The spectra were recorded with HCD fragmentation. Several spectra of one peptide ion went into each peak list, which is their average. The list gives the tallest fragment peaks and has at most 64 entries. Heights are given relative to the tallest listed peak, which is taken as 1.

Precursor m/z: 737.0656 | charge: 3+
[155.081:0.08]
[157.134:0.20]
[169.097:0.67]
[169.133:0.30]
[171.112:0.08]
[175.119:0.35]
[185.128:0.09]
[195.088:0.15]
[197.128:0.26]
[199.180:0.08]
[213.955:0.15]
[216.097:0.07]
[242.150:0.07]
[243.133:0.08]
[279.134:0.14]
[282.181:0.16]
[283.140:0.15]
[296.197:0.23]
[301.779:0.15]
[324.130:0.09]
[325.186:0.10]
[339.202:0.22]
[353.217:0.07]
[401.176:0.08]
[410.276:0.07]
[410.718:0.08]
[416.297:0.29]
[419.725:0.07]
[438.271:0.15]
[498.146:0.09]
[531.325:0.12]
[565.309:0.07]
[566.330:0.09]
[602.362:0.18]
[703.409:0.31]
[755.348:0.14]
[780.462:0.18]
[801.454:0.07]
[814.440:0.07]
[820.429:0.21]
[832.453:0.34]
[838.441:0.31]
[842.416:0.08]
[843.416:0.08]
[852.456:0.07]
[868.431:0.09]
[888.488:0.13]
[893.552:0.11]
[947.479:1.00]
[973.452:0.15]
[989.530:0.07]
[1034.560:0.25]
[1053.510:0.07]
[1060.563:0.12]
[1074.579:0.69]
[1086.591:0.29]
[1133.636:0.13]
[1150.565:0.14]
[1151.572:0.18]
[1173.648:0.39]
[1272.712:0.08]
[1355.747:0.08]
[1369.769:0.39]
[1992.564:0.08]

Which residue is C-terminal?
That is arginine (R).

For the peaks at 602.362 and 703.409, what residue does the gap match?
The interval measures 101.047 and matches threonine (T), residue mass 101.048.

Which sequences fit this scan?
PAIGVGAGNTPVV[Oxidation]IDETADIKR
Posterior probability: 99%

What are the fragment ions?
y1 175.119 | y3 416.297 | y4 531.325 | y5 602.362 | y6 703.409 | y7 832.453 | y8 947.479 | y9 1060.563 | b2 169.097 | b3 282.181 | b4 339.202 | b5 438.271 | b7 566.330 | b10 838.441 | b12 1034.560 | y7-H2O 814.440 | b10-H2O 820.429 | a5 410.276 | int AI-CO 157.134 | int PV-CO 169.133 | int IG 171.112 | int AI 185.128 | int PV 197.128 | int NT 216.097 | int AIG 242.150

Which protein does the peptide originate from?
Bifunctional aldehyde-alcohol dehydrogenase AdhE (adhE, P0A9Q7), residues 208 to 229.

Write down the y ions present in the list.
y1, y3, y4, y5, y6, y7, y8 and y9.

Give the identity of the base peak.
The peak at m/z 947.479 is y8: the last 8 residues (DETADIKR), charge 1+.